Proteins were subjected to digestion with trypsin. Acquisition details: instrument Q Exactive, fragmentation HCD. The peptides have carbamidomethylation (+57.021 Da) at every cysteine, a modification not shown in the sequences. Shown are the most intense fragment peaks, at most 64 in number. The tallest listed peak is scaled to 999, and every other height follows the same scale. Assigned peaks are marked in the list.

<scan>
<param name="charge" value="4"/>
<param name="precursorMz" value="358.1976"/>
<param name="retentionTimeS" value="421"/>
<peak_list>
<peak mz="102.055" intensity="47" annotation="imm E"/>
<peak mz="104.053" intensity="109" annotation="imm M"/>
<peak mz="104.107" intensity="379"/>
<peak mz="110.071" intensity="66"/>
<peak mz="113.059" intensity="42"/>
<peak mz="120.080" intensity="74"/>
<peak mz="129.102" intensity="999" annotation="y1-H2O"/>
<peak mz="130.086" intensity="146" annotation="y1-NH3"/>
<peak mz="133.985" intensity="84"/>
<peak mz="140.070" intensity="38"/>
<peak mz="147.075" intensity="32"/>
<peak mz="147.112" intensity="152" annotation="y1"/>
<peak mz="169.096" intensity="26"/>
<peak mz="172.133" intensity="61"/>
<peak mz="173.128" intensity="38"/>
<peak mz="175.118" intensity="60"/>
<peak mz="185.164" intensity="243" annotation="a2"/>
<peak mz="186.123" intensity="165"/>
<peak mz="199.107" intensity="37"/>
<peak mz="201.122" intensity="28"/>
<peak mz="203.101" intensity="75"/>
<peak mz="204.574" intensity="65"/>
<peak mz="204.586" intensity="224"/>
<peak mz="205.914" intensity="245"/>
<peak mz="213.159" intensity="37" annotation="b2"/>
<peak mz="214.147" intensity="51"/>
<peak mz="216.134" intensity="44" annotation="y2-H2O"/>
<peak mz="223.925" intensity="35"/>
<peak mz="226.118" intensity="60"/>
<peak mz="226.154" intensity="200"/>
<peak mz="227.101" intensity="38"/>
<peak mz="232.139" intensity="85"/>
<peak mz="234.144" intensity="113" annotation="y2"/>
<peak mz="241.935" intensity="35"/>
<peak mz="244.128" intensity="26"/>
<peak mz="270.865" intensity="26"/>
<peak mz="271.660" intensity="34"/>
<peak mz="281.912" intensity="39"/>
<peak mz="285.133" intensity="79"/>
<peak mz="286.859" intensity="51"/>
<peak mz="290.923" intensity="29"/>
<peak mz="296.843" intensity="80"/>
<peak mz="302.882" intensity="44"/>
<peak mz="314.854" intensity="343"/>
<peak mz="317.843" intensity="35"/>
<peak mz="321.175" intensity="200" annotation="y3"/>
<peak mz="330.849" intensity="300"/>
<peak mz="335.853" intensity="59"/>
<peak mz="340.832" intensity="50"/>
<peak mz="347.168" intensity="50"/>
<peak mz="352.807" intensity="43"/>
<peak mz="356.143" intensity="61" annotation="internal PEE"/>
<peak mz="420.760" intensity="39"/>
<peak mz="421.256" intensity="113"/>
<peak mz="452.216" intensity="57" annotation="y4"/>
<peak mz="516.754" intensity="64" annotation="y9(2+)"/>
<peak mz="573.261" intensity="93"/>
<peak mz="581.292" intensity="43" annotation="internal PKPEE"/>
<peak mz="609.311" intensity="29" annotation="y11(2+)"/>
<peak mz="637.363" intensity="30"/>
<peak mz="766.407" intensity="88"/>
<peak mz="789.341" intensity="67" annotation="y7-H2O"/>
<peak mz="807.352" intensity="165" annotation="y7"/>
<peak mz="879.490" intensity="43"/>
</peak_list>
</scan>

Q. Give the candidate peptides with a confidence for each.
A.
- VLGKPKPEEMSSK: very high, 99%

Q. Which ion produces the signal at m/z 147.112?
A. m/z 147.112 is due to y1, that is, the last residue (K), charge 1+.